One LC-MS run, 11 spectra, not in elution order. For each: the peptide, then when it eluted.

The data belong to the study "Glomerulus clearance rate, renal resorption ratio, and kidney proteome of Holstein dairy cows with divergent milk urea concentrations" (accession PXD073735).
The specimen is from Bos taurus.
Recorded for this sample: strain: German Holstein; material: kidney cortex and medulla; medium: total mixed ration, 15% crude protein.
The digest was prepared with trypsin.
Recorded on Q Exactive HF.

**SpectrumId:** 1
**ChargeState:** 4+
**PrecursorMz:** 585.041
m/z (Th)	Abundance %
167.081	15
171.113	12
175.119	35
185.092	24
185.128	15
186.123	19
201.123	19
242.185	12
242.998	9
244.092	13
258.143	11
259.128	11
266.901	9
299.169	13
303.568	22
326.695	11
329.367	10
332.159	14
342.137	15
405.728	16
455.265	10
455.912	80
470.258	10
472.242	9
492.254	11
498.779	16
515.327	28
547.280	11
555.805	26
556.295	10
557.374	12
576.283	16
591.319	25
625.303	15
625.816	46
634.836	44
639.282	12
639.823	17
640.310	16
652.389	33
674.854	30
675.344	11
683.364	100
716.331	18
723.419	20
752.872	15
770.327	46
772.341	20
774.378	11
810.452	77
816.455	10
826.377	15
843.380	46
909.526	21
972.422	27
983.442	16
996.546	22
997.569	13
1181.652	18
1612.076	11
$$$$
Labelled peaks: PS-H2O internal = 167.081, y1 = 175.119, PS internal = 185.092, b2 = 242.185, DQ internal = 244.092, VSA internal = 258.143, y5^2 = 326.695, y7^2 = 405.728, y8^2 = 455.265, y13^3 = 455.912, b4 = 472.242, y9^2 = 498.779, y4 = 515.327, y10-NH3^2 = 547.280, y10^2 = 555.805, y11^2 = 591.319, y12^2 = 634.836, y5 = 652.389, y13-NH3^2 = 674.854, y13^2 = 683.364, y6 = 723.419, b7 = 772.341, y7 = 810.452, b8 = 843.380, y8 = 909.526, b9 = 972.422, y9 = 996.546, y11 = 1181.652
Top candidate: LKDDQDGAEPSANSVSAHNLLR [0.99]
Eluted at 46.3 min

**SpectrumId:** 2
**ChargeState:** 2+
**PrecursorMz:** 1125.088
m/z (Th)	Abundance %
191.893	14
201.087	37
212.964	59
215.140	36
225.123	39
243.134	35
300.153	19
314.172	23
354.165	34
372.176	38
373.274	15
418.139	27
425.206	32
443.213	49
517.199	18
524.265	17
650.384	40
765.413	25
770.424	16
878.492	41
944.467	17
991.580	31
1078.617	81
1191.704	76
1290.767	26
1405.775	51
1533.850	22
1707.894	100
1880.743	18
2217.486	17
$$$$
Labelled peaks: EA internal = 201.087, a2 = 215.140, b2-H2O = 225.123, b2 = 243.134, EAV internal = 300.153, LEA internal = 314.172, b3-H2O = 354.165, b3 = 372.176, C[+71.0371]QD internal = 418.139, b4-H2O = 425.206, b4 = 443.213, b5-H2O = 524.265, y5 = 650.384, y6 = 765.413, y7 = 878.492, y8 = 991.580, y9 = 1078.617, y10 = 1191.704, y11 = 1290.767, y13 = 1533.850, y14 = 1707.894
Top candidate: ELEAVC[+71.0371]QDVLSLLDNYLIK [0.99]
Eluted at 89.9 min

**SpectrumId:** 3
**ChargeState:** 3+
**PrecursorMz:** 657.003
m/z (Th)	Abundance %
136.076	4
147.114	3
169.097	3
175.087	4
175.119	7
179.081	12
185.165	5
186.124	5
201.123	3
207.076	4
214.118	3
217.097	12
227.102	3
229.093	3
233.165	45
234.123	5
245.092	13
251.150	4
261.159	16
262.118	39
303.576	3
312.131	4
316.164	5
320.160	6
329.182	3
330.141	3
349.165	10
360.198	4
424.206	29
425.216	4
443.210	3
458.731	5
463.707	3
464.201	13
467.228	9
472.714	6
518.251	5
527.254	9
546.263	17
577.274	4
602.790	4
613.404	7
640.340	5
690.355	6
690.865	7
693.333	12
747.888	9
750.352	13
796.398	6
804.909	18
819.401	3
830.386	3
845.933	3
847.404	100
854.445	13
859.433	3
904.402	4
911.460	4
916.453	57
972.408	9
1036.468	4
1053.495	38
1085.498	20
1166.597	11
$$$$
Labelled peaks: y2^2 = 175.087, y1 = 175.119, NV-CO internal = 186.124, NV internal = 214.118, PE internal = 227.102, NN internal = 229.093, a2 = 234.123, b2-NH3 = 245.092, LH internal = 251.150, b2 = 262.118, NNT-H2O internal = 312.131, NTI internal = 329.182, NNT internal = 330.141, y2 = 349.165, y7^2 = 458.731, y8-H2O^2 = 518.251, y8^2 = 527.254, y4 = 577.274, y10^2 = 640.340, y5 = 690.355, y11^2 = 690.865, y12^2 = 747.888, y13-NH3^2 = 796.398, y13^2 = 804.909, y6 = 819.401, y14-NH3^2 = 845.933, y14^2 = 854.445, y15^2 = 911.460, y7 = 916.453, y9 = 1166.597
Top candidate: FNVNNTILHPEIVEC[+71.0371]R [0.99]
Eluted at 73.1 min

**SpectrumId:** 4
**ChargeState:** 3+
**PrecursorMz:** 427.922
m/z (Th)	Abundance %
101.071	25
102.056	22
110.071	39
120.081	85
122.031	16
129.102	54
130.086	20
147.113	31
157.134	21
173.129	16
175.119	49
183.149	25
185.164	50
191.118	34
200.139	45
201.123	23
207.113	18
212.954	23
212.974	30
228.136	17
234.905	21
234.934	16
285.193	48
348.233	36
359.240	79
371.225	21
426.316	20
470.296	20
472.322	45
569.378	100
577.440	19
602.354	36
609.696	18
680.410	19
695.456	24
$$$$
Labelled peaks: Imm-Q = 101.071, Imm-E = 102.056, y1 = 175.119, y5^2 = 285.193, y3 = 359.240, b3 = 371.225, b4 = 470.296, y4 = 472.322, y5 = 569.378, y6-NH3 = 680.410
Top candidate: KELVDQPLALR [0.99]
Eluted at 56.1 min

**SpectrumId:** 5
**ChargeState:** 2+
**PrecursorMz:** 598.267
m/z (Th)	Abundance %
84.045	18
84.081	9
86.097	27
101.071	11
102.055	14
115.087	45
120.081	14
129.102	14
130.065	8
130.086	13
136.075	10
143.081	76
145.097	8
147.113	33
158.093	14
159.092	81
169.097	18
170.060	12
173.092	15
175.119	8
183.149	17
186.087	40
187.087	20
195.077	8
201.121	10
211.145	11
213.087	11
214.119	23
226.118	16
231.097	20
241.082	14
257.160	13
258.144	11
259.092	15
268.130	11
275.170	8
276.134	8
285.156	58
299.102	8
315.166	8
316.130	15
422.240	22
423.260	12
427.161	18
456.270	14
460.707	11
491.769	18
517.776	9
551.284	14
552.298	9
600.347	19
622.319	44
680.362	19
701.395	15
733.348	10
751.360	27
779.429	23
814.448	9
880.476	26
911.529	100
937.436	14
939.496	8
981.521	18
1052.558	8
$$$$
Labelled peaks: Imm-E-H2O = 84.045, Imm-K-NH3 = 84.081, Imm-Q = 101.071, a1 = 102.055, Imm-F = 120.081, y1-H2O = 129.102, y1-NH3 = 130.086, y1 = 147.113, Imm-W = 159.092, a2 = 231.097, b2-H2O = 241.082, y2-H2O = 257.160, y2-NH3 = 258.144, b2 = 259.092, y2 = 275.170, y3 = 422.240, b3-H2O = 427.161, y7-NH3^2 = 460.707, y4 = 551.284, y5 = 622.319, y6-H2O = 733.348, y6 = 751.360, y7 = 937.436
Top candidate: EEWEAEFQK [0.99]
Eluted at 50.5 min

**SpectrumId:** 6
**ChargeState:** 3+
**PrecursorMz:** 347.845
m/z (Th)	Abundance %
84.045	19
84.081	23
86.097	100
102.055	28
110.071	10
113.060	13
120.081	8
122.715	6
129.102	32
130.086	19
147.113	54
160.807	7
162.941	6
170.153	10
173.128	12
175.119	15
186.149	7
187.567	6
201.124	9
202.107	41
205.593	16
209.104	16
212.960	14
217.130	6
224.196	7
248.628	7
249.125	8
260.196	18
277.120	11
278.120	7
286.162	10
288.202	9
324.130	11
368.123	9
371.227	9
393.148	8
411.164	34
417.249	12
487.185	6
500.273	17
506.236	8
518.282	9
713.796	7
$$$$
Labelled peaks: Imm-E-H2O = 84.045, Imm-K-NH3 = 84.081, Imm-L/I = 86.097, Imm-E = 102.055, Imm-H = 110.071, y1-H2O = 129.102, y1-NH3 = 130.086, y1 = 147.113, SL-CO internal = 173.128, SL internal = 201.124, b2 = 209.104, y2 = 260.196, b3 = 324.130, y3-H2O = 371.227, b4-H2O = 393.148, b4 = 411.164, y4-H2O = 500.273, b5-H2O = 506.236, y4 = 518.282
Top candidate: AHDSLEELK [0.99]
Eluted at 31.1 min

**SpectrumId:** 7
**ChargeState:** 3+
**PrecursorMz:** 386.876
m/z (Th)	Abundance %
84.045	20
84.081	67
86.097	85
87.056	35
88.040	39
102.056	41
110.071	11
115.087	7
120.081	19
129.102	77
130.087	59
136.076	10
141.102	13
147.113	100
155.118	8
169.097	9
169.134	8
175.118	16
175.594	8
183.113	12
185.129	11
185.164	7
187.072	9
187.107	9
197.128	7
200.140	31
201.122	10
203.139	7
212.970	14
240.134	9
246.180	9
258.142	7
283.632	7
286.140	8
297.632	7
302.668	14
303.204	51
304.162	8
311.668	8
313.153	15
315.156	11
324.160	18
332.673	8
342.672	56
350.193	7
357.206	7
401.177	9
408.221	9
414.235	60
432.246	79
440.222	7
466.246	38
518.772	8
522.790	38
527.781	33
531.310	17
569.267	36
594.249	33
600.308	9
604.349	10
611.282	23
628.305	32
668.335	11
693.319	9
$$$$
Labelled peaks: Imm-E-H2O = 84.045, Imm-K-NH3 = 84.081, Imm-L/I = 86.097, a1 = 87.056, Imm-D = 88.040, Imm-E = 102.056, y1-H2O = 129.102, y1-NH3 = 130.087, y1 = 147.113, EG internal = 187.072, a2 = 200.140, y2 = 246.180, VEG internal = 286.140, y3 = 303.204, RDE internal = 401.177, y4-H2O = 414.235, y4 = 432.246, y8^2 = 466.246, y9^2 = 522.790, y5 = 531.310, a5 = 600.308, b5-NH3 = 611.282, b5 = 628.305
Top candidate: NLRDEVEGVK [0.99]
Eluted at 37.6 min

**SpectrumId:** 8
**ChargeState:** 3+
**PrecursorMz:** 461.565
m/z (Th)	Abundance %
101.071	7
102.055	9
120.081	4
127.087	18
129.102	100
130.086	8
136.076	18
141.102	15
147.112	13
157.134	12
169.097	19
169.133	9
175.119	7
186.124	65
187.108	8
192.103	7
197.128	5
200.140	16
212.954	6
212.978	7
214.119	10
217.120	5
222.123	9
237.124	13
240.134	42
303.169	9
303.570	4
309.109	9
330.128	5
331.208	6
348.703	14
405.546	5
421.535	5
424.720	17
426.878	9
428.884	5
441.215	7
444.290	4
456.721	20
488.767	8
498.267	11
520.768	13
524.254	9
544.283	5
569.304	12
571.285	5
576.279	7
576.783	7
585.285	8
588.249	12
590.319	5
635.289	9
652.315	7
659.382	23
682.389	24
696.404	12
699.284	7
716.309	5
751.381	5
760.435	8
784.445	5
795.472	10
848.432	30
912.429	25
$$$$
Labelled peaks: Imm-Q = 101.071, Imm-E = 102.055, Imm-F = 120.081, y1-H2O = 129.102, y1-NH3 = 130.086, y1 = 147.112, a2 = 186.124, b2 = 214.119, y7-CH4SO^2 = 424.720, y3 = 441.215, y7^2 = 456.721, y8-CH4SO^2 = 488.767, y8^2 = 520.768, y4-CH4SO = 524.254, y9-H2O^2 = 576.279, y9-H2O^2+i = 576.783, y9^2 = 585.285, y4 = 588.249, y5-CH4SO = 652.315, y5-NH3 = 699.284, y5 = 716.309, y6-CH4SO = 751.381, y7-CH4SO = 848.432, y7 = 912.429
Top candidate: NVEKPVQM[+15.9949]M[+15.9949]FK [0.99]
Eluted at 27.5 min

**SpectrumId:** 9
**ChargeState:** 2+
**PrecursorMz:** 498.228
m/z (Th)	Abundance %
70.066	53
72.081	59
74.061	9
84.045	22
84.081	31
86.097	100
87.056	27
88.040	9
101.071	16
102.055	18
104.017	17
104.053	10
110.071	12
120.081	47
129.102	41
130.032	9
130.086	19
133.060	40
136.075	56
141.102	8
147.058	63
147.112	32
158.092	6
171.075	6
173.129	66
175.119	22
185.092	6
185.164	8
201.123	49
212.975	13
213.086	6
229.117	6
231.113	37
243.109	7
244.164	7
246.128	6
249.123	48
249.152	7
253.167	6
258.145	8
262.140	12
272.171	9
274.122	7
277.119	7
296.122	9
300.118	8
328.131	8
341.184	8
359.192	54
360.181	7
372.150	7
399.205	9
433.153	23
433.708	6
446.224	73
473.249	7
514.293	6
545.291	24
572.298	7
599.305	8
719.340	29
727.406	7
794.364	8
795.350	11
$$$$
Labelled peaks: Imm-P = 70.066, Imm-V = 72.081, Imm-E-H2O = 84.045, Imm-K-NH3 = 84.081, Imm-D = 88.040, a1 = 102.055, Imm-F = 120.081, y1-H2O = 129.102, y1-NH3 = 130.086, y1 = 147.112, a2 = 249.123, y2 = 262.140, b2 = 277.119, SPD internal = 300.118, y3-H2O = 341.184, y3 = 359.192, b3-H2O = 433.153, y7^2 = 433.708, y4 = 446.224, y5 = 545.291, y6 = 719.340
Top candidate: EFC[+71.0371]VSPDK [0.99]
Eluted at 35.6 min

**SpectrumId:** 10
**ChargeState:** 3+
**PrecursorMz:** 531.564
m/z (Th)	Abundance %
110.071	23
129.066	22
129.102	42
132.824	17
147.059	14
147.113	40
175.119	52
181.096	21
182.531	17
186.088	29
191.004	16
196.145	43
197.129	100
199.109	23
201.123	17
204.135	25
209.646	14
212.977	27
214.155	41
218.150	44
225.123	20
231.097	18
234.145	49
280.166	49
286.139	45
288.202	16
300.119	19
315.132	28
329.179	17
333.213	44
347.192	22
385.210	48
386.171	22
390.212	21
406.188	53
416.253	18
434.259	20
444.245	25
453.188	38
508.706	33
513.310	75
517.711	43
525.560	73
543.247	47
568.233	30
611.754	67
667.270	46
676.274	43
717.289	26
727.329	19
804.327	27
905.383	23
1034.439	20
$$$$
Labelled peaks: Imm-H = 110.071, y1 = 175.119, a2 = 214.155, b2-NH3 = 225.123, y3 = 406.188, y7^2 = 453.188, y8-H2O^2 = 508.706, y8^2 = 517.711, precursor-H2O^3 = 525.560, y4 = 543.247, y9^2 = 568.233, y10^2 = 611.754, y11-H2O^2 = 667.270, y11^2 = 676.274, y5 = 717.289, y6 = 804.327, y7 = 905.383
Top candidate: QIESTETSC[+71.0371]HGC[+71.0371]R [0.99]
Eluted at 15.7 min

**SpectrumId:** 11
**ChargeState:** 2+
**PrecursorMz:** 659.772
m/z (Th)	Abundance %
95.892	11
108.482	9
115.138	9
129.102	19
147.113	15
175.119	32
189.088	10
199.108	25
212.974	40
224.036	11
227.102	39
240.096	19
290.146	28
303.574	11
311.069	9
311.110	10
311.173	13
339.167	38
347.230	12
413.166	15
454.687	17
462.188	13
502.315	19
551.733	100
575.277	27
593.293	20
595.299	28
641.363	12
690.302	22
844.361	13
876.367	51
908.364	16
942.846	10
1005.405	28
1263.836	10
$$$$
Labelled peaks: y1 = 175.119, a2 = 189.088, PE-CO internal = 199.108, PE internal = 227.102, y2 = 290.146, PEGE internal = 413.166, y4 = 462.188, y10^2 = 551.733, y5 = 575.277, y6 = 690.302, y8 = 876.367, y9 = 1005.405
Top candidate: ESPEGEDLGDDR [0.99]
Eluted at 25.3 min